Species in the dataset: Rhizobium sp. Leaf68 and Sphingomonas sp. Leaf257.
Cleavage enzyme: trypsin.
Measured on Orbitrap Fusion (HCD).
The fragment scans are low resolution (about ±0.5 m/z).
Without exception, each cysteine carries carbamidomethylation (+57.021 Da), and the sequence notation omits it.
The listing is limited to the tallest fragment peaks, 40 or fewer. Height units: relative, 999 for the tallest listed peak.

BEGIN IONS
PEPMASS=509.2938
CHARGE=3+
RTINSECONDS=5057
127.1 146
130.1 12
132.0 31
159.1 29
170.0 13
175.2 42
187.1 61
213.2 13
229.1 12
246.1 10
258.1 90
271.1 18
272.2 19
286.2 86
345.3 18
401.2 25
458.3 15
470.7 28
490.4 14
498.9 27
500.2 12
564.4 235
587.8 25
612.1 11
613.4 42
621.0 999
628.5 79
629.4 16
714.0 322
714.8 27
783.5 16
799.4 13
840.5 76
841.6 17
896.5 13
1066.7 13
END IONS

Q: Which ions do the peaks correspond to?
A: y(1)+ +R = 175.2; y(3)+ +VA = 345.3; y(6)+ +GLL = 628.5; y(8)+ +PD = 840.5; y(9)++ +R = 498.9; y(10)++ +M = 564.4; y(11)++ +I = 621.0; y(12)++ +W = 714.0; b(2)+ +VW = 286.2; b(6)+ = 783.5; a(2)+ = 258.1; imm(W) = 159.1; y(6)+ iso1 = 629.4; y(8)+ iso1 = 841.6

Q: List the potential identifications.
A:
* VWIMRPDGLLVAR (99%)

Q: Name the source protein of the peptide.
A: Secretion protein HlyD (NS258_16565, A0A147J566, Sphingomonas sanguinis), residues 369 to 381; it is shared, with other genes numbering 4.

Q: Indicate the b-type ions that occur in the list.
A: b2 and b6.

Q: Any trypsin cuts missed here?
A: Count: 0.

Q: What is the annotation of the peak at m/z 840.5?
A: Identity of m/z 840.5: y(8)+ - the last 8 residues (PDGLLVAR), charge 1+.